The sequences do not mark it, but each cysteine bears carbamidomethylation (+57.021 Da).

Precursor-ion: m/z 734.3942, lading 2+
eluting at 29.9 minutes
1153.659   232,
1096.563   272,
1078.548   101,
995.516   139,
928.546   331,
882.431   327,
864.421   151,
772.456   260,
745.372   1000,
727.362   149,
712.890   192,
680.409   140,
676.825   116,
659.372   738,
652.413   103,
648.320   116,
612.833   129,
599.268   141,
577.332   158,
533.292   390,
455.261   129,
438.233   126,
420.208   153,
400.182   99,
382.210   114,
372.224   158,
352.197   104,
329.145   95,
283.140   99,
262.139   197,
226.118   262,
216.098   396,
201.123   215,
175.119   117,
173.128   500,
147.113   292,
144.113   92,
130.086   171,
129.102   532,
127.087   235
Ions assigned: 129.102 = y1-H2O, 130.086 = y1-NH3, 147.113 = y1, 226.118 = b2-H2O, 262.139 = y2, 352.197 = int. TLH, 372.224 = b3, 420.208 = y4, 455.261 = b4-H2O, 533.292 = y5, 599.268 = int. PDLGTD, 612.833 = y11 2+, 648.320 = y6, 727.362 = y7-H2O, 745.372 = y7, 864.421 = y8-H2O, 882.431 = y8, 995.516 = y9, 1078.548 = y10-H2O, 1096.563 = y10
Sequence: [+43.0058]-SLKTLHPDLGTDK
Probability correct: 99%
PTMs: carbamylation on the N-terminus; Monoisotopic mass: 1466.7729 Da; Precursor error: +0.6 ppm; Bonds covered: 10 of 12; Taxon: Homo sapiens; Measured neutral mass: 1466.774 Da

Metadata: The material is from Homo sapiens. Conditions of this sample: clinical group: histologically normal; time: adult; material: monocytes; extract: basic reversed-phase peptide fractionation; method: basic reversed-phase fractionation, LTQ Orbitrap Elite; fraction: 07. How were the ions fragmented? By HCD.